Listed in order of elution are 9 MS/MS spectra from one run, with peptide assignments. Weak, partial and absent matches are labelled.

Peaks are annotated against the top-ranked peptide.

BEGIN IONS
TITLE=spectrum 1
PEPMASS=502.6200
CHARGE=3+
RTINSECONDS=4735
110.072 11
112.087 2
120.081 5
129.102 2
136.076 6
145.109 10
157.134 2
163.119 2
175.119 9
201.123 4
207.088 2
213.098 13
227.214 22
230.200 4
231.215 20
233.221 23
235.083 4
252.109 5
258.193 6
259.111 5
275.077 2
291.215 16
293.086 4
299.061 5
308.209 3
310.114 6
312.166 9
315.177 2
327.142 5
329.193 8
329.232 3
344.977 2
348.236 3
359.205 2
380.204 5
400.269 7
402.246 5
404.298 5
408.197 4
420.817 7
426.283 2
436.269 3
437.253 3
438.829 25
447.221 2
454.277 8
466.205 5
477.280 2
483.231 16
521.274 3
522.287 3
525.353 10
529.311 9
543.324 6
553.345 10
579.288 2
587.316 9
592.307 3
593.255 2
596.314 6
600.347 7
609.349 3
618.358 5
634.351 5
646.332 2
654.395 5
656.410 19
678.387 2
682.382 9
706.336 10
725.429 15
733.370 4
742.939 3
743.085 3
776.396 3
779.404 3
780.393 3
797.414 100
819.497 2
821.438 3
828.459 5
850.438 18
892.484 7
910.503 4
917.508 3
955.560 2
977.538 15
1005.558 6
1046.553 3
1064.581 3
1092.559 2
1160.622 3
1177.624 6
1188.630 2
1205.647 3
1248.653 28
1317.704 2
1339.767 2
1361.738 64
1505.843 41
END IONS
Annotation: no ion series assigned
Possible identities: no confident match
Measured neutral mass: 1504.838 Da

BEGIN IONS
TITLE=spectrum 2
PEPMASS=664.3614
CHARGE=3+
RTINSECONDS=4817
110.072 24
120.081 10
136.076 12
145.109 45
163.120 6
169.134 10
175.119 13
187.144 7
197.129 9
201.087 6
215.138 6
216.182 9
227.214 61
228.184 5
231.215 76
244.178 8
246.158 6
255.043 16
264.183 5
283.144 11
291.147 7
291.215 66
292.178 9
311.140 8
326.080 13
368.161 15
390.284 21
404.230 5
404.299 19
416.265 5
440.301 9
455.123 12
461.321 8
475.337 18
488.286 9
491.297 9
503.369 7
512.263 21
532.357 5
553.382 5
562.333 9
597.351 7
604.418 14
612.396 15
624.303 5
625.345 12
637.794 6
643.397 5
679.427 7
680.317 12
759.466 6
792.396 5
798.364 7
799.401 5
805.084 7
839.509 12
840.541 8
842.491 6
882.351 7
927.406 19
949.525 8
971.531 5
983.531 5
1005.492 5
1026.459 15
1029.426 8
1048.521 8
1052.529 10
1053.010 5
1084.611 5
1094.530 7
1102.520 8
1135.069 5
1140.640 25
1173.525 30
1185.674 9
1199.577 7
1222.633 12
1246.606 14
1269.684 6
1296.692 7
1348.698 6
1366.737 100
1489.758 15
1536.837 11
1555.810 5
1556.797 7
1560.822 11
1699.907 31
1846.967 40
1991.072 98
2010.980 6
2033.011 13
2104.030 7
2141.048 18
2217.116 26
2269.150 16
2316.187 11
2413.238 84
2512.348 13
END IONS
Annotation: 291.215 (y1 +K[iTRAQ4plex]), 390.284 (y2 +V), 503.369 (y3 +L), 604.418 (y4 +T), 1140.640 (y9), 1269.684 (y10 +E), 1366.737 (y11 +P), 1536.837 (y13 +GI), 1699.907 (y14 +Y), 292.178 (b1 +[iTRAQ4plex]-F), 512.263 (b3 +YG), 625.345 (b4 +I), 1173.525 (b9), 264.183 (a1), 597.351 (a4), 1991.072 (p), 120.081 (Imm-F), 136.076 (Imm-Y), 145.109 (whole tag)
Possible identities:
  [iTRAQ4plex]-FYGIPENADTITLVK[iTRAQ4plex], carrying a sodium ion in place of a proton (+21.982 Da) at an undetermined site | strong, 90%
From protein: Dihydroorotase (pyrC, Q5F9Y1) | Location: 299-313 | Measured neutral mass: 1990.062 Da

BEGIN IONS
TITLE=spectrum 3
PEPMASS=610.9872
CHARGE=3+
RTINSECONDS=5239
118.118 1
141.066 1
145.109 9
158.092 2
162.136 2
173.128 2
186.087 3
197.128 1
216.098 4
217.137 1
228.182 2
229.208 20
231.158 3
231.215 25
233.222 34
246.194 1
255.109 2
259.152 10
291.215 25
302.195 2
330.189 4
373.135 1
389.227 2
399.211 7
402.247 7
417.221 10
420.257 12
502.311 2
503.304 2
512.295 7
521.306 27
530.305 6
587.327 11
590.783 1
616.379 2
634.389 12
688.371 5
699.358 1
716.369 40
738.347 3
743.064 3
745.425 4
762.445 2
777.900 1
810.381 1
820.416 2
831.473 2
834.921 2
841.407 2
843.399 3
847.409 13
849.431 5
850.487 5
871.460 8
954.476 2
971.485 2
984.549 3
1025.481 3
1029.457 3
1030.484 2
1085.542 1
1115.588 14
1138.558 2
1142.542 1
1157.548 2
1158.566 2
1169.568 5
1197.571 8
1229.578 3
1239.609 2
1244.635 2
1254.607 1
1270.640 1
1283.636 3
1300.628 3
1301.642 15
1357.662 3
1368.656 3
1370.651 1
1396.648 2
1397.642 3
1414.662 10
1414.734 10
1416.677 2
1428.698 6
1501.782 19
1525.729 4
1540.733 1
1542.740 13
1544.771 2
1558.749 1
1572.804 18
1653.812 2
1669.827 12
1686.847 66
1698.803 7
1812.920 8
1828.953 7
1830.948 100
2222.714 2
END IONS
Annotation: no ion series assigned
Possible identities: not identified
Measured neutral mass: 1829.940 Da

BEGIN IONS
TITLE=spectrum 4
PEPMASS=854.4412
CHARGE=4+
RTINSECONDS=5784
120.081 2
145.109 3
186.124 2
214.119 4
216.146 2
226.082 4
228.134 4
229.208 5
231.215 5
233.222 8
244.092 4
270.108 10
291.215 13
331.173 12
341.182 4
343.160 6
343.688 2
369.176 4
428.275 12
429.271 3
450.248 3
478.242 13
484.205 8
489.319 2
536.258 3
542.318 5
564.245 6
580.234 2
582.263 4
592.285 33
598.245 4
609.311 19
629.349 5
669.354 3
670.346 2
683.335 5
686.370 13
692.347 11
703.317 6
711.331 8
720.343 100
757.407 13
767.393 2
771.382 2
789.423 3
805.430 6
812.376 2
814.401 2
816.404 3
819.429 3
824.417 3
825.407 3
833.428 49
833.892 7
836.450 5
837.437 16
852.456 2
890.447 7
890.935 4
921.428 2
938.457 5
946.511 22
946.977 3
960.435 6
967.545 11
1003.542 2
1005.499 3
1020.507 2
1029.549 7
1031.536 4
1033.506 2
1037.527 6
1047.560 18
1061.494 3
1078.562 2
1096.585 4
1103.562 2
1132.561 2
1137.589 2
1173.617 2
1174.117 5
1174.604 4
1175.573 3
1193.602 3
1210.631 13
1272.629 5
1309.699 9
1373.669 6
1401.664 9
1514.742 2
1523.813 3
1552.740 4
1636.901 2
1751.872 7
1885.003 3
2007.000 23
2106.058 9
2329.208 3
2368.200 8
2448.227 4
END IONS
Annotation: 291.215 (y1 +K[iTRAQ4plex]), 428.275 (y2 +H), 542.318 (y3 +N), 629.349 (y4 +S), 686.370 (y5 +G), 343.688 (y5²⁺), 757.407 (y6 +A), 967.545 (y8 +IP), 1096.585 (y9 +E), 1210.631 (y10 +N), 1309.699 (y11 +V), 2368.200 (y22), 216.146 (b1 +[iTRAQ4plex]-A), 331.173 (b2 +D), 478.242 (b3 +F), 592.285 (b4 +N), 720.343 (b5 +Q), 833.428 (b6 +I), 946.511 (b7 +L), 1047.560 (b8 +T), 1552.740 (b13), 2007.000 (b18), 2106.058 (b19 +V), 2448.227 (b22 +VNE), 836.450 (y7-H2O), 837.437 (y7-NH3), 1193.602 (y10-NH3), 703.317 (b5-NH3), 816.404 (b6-NH3), 1029.549 (b8-H2O), 450.248 (a3), 692.347 (a5), 805.430 (a6), 186.124 (int NV-CO), 214.119 (int NV), 226.082 (int NE-H2O), 228.134 (int IN), 244.092 (int NE), 343.160 (int VNE), 120.081 (Imm-F), 145.109 (whole tag)
Possible identities:
  [iTRAQ4plex]-ADFNQILTPGDVDGGIINVVNEIPAGSNHK[iTRAQ4plex] with a sodium ion in place of a proton (+21.982 Da); the site is not settled | strong, 90%
From protein: Inorganic pyrophosphatase (ppa, A0A1D3IZ32) | Location: 2-31 | Measured neutral mass: 3413.736 Da

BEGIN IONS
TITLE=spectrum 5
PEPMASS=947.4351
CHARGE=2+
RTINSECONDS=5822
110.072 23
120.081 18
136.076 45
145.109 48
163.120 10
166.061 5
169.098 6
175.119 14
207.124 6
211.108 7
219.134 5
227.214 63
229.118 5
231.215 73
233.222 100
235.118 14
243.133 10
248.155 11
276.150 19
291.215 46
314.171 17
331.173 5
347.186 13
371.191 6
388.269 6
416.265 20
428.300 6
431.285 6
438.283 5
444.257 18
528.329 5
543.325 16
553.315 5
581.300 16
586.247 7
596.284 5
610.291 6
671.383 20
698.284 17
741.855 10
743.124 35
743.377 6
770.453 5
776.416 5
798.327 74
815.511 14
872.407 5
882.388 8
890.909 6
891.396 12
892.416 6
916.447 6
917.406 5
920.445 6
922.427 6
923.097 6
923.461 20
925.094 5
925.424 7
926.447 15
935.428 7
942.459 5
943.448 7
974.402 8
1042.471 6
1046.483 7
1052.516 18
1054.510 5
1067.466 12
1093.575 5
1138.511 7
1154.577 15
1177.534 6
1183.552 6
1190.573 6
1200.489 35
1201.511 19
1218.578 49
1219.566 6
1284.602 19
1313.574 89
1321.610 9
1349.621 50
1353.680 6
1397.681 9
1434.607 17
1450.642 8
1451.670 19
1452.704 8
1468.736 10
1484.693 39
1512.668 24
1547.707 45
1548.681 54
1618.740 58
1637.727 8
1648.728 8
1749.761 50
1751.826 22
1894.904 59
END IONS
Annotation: 219.134 (y2 +SL), 1313.574 (y10), 1450.642 (y11 +H), 1547.707 (y12 +P), 1618.740 (y13 +A), 276.150 (b1 +[iTRAQ4plex]-M), 347.186 (b2 +A), 581.300 (b4 +PH), 942.459 (b7 +PLE[Cation:Na]), 1218.578 (b9 +FE), 1349.621 (b10 +M), 1512.668 (b11 +Y), 248.155 (a1), 1190.573 (a9), 596.284 (int PHPLE[Cation:Na]), 110.072 (Imm-H), 120.081 (Imm-F), 136.076 (Imm-Y), 145.109 (whole tag)
Possible identities:
  [iTRAQ4plex]-MAPHPLEFEMYYSL and a sodium ion in place of a proton (+21.982 Da), position not fixed by the fragments | strong, 90%
Measured neutral mass: 1892.856 Da

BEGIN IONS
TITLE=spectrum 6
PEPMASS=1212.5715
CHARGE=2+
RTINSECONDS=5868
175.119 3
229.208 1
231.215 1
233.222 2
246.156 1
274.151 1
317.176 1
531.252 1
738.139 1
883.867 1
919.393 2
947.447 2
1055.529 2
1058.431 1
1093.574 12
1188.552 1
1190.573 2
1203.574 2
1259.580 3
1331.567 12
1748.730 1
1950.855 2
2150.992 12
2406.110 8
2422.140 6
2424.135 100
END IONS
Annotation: 175.119 (y1 +R), 1093.574 (y9), 947.447 (y16²⁺), 2150.992 (y19 +AGE), 274.151 (b1 +[iTRAQ4plex]-E), 531.252 (b4 +AGE), 1331.567 (b11), 1950.855 (b17), 1748.730 (b15-H2O), 246.156 (a1), 1203.574 (p-H2O²⁺), 2424.135 (p)
Possible identities:
  [iTRAQ4plex]-EAGESYGWGLDYGNTALLWR, carrying a sodium ion in place of a proton (+21.982 Da) at an undetermined site | weak, 40%
Measured neutral mass: 2423.128 Da

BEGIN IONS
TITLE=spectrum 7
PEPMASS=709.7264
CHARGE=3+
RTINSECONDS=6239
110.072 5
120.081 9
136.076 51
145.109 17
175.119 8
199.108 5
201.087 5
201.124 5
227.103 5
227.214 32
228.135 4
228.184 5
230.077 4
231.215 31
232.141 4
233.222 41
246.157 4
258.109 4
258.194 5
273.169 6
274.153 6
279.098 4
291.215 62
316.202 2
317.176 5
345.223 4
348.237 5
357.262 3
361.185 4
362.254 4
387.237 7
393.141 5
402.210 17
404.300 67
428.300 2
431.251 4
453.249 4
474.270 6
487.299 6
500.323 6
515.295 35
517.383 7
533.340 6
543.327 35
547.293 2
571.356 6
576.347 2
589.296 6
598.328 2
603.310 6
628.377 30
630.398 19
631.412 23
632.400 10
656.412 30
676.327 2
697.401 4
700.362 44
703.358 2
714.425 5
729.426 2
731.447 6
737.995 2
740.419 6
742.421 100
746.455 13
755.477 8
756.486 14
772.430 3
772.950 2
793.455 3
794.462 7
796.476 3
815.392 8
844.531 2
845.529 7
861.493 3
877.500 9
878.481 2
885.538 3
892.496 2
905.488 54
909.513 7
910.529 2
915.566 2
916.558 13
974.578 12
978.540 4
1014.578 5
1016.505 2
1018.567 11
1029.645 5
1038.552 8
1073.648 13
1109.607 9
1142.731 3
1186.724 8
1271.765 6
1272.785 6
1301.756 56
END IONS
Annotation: 291.215 (y1 +K[iTRAQ4plex]), 404.300 (y2 +L), 517.383 (y3 +I), 746.455 (y5 +NN[Deamidated]), 909.513 (y6 +Y), 1038.552 (y7 +E), 1109.607 (y8 +A), 273.169 (b1 +[iTRAQ4plex]-Q), 402.210 (b2 +E), 515.295 (b3 +L), 628.377 (b4 +L), 742.421 (b5 +N), 905.488 (b6 +Y), 1018.567 (b7 +L), 729.426 (y5-NH3), 892.496 (y6-NH3), 487.299 (a3), 714.425 (a5), 201.087 (int AE), 228.135 (int LN), 230.077 (int NN[Deamidated]), 393.141 (int YNN[Deamidated]), 136.076 (Imm-Y), 145.109 (whole tag)
Possible identities:
  [iTRAQ4plex]-QELLNYLAEYNN[Deamidated]ILK[iTRAQ4plex] | strong, 95%
  [iTRAQ4plex]-QELLNYLAEYN[Deamidated]NILK[iTRAQ4plex] | very weak, 5%
Intensity explained: 45% | Cleavages seen: 13 of 14 | From protein: DUF4868 domain-containing protein (E8M63_02030, A0AAQ1E490) | Location: 220-234 | Measured neutral mass: 2126.157 Da

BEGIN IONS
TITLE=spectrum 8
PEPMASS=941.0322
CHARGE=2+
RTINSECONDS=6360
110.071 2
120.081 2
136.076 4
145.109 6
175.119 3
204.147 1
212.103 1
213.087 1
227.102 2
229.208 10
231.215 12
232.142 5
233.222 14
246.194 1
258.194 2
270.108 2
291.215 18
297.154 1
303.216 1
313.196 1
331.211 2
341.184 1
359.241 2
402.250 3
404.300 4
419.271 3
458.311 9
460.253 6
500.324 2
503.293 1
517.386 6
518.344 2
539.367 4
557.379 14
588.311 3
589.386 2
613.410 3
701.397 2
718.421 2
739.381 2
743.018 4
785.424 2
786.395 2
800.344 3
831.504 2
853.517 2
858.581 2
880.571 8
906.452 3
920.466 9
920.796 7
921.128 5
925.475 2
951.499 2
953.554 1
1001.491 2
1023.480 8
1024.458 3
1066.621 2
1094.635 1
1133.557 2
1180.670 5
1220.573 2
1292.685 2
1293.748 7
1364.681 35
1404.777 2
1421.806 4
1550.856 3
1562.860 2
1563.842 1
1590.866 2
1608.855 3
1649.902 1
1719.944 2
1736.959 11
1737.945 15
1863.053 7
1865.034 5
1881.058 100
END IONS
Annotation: 291.215 (y1 +K[iTRAQ4plex]), 404.300 (y2 +L), 517.386 (y3 +L), 880.571 (y6 +LLD[Cation:Na]), 1066.621 (y8 +AD), 1180.670 (y9 +N), 1293.748 (y10 +L), 1421.806 (y11 +Q), 1550.856 (y12 +E), 1649.902 (y13 +V), 232.142 (b1 +[iTRAQ4plex]-S), 331.211 (b2 +V), 460.253 (b3 +E), 588.311 (b4 +Q), 701.397 (b5 +L), 1001.491 (b8 +NAD), 1364.681 (b11 +LLD[Cation:Na]), 1590.866 (b13 +LL), 1404.777 (y11-NH3), 313.196 (b2-H2O), 204.147 (a1), 303.216 (a2), 1562.860 (a13), 1881.058 (p), 145.109 (whole tag)
Possible identities:
  [iTRAQ4plex]-SVEQLNADLLDLLK[iTRAQ4plex] and a sodium ion in place of a proton (+21.982 Da), position not fixed by the fragments | strong, 90%
From protein: Large ribosomal subunit protein uL29 (rpmC, Q5F5T5) | Location: 10-23 | Measured neutral mass: 1880.050 Da

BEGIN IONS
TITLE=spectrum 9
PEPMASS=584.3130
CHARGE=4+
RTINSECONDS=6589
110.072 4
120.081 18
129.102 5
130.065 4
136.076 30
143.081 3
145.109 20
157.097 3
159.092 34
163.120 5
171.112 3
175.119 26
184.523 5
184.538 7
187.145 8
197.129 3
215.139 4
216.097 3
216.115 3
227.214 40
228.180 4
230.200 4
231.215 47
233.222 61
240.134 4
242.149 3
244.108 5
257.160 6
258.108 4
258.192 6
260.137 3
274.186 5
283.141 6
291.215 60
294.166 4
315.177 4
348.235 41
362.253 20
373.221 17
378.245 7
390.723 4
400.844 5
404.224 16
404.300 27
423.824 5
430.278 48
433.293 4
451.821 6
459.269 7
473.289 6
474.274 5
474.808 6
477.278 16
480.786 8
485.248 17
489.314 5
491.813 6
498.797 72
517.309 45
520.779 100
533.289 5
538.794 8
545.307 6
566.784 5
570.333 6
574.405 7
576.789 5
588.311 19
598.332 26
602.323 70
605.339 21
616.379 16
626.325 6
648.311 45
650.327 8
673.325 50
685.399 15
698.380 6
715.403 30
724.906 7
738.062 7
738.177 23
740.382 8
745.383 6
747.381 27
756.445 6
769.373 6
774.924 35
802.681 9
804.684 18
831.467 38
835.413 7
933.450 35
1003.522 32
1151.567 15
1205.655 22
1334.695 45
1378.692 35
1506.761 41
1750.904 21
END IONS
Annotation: 175.119 (y1 +R), 274.186 (y2 +V), 430.278 (y4 +GV), 545.307 (y5 +D), 602.323 (y6 +G), 715.403 (y7 +L), 1334.695 (y12), 774.924 (y14²⁺ +TL), 831.467 (y15²⁺ +L), 258.192 (b1 +[iTRAQ4plex]-L), 373.221 (b2 +D), 673.325 (b5 +ENG), 1151.567 (b9), 1378.692 (b11 +VQ), 1506.761 (b12 +Q), 257.160 (y2-NH3), 698.380 (y7-NH3), 769.373 (b6-NH3), 230.200 (a1), 474.274 (a3), 145.109 (whole tag)
Possible identities:
  [iTRAQ4plex]-LDENGLTLEVQQLLGDGVVR, carrying a sodium ion in place of a proton (+21.982 Da) at an undetermined site | strong, 90%
From protein: ATP synthase subunit beta (atpD, Q5F4Z0) | Location: 32-51 | Measured neutral mass: 2333.223 Da

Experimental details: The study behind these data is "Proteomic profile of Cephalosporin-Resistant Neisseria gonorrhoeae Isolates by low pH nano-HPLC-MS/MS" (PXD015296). Taxonomy: Neisseria gonorrhoeae. The study compares the whole-cell proteomes of three extended-spectrum cephalosporin-resistant Neisseria gonorrhoeae clinical isolates with the susceptible reference strain ATCC 49226 to explore resistance mechanisms. All four strains were labelled with iTRAQ 4plex, mixed, and fractionated by high-pH reversed-phase chromatography before low-pH nano-LC-MS/MS. enzyme=trypsin. Analysis was carried out on Q Exactive.